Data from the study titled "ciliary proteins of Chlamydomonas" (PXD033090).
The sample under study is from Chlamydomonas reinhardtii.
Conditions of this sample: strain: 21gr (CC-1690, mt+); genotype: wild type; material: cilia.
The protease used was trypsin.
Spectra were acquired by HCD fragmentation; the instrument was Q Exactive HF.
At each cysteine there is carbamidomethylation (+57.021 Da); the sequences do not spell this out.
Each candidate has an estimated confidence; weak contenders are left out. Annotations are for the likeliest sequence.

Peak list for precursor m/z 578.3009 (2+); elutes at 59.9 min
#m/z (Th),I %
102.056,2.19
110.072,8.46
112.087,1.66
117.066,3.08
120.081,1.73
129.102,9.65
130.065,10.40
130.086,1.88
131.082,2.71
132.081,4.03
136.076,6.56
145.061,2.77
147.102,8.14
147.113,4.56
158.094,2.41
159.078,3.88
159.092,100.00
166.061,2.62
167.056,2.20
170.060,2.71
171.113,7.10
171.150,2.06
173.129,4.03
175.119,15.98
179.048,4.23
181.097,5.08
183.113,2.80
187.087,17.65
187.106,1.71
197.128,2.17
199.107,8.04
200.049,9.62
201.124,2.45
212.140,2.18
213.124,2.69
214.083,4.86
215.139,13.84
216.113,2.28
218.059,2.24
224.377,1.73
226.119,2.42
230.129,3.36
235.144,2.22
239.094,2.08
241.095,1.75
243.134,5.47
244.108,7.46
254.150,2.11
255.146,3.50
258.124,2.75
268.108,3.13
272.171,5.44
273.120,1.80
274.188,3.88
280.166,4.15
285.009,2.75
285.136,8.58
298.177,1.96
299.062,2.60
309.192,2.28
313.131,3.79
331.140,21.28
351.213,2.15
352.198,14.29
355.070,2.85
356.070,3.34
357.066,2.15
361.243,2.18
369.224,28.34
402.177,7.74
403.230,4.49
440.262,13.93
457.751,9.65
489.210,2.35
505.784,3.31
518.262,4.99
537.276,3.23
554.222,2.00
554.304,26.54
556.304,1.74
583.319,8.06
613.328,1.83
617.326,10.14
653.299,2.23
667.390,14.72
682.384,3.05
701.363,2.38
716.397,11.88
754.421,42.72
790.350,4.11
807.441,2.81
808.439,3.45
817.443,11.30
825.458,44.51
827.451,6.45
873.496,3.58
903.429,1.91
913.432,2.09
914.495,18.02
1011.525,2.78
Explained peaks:
  175.12 y1
  272.17 y2
  369.22 y3
  440.26 y4
  554.30 y5
  667.39 y6
  754.42 y7
  825.46 y8
  145.06 b2
  331.14 b3
  402.18 b4
  489.21 b5
  158.09 y1-NH3
  255.15 y2-NH3
  351.21 y3-H2O
  352.20 y3-NH3
  537.28 y5-NH3
  807.44 y8-H2O
  808.44 y8-NH3
  313.13 b3-H2O
  117.07 a2
  131.08 int. AS-CO
  159.08 int. AS
  173.13 int. SL-CO
  183.11 int. SL-H2O
  201.12 int. SL
  216.11 int. GW-CO
  230.13 int. WA-CO
  244.11 int. GW
  258.12 int. WA
  112.09 Imm-R-NH3
  159.09 Imm-W
Proposed peptide: SGWASLNAPPR - 99%
Formula: C51H78N16O15
Calculated monoisotopic mass: 1154.5833 Da
Mass error: +3.5 ppm
Order not shown by the fragments: S1-G2